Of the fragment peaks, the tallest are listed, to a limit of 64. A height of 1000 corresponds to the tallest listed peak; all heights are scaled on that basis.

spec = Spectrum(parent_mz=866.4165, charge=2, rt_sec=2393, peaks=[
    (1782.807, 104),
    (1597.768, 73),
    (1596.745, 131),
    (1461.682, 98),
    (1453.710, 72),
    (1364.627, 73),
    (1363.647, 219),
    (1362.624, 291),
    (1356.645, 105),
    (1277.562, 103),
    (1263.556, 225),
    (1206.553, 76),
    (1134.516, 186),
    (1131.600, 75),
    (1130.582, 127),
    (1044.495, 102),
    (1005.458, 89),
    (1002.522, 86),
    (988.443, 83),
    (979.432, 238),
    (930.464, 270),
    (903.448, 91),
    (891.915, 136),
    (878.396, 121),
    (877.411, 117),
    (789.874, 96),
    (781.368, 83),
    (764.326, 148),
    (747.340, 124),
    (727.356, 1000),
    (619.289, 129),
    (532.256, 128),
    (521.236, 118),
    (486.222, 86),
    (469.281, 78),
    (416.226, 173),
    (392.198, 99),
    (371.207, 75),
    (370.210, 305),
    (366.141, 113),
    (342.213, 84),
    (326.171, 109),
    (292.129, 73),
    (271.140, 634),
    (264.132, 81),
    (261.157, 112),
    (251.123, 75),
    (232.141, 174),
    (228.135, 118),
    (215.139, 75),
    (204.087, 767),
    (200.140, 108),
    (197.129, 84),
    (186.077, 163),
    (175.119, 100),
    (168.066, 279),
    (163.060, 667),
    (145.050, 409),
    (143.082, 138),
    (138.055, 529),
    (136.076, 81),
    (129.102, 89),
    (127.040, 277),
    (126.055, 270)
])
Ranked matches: {"AAQVVEEQIDQEMNK": 0.99}
Formula: C71H118N20O28S; Calculated mass: 1730.8145 Da; Explained intensity: 34%; Bond coverage: 11 of 14; Residues whose order the peaks leave open: D10-Q11, N14-K15
Interpreted peaks: y(1)-H2O = 129.102 | b(2) = 143.082 | y(2) = 261.157 | b(3) = 271.140 | a(4) = 342.213 | b(4) = 370.210 | y(3) = 392.198 | b(5) = 469.281 | internal VEEQ = 486.222 | y(4) = 521.236 | b(7) = 727.356 | y(6) = 764.326 | y(7) = 877.411 | y(8)-NH3 = 988.443 | y(8) = 1005.458 | y(9) = 1134.516 | y(10) = 1263.556 | y(11) = 1362.624 | y(12) = 1461.682

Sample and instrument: Digestion enzyme: trypsin. Fragmentation method: HCD.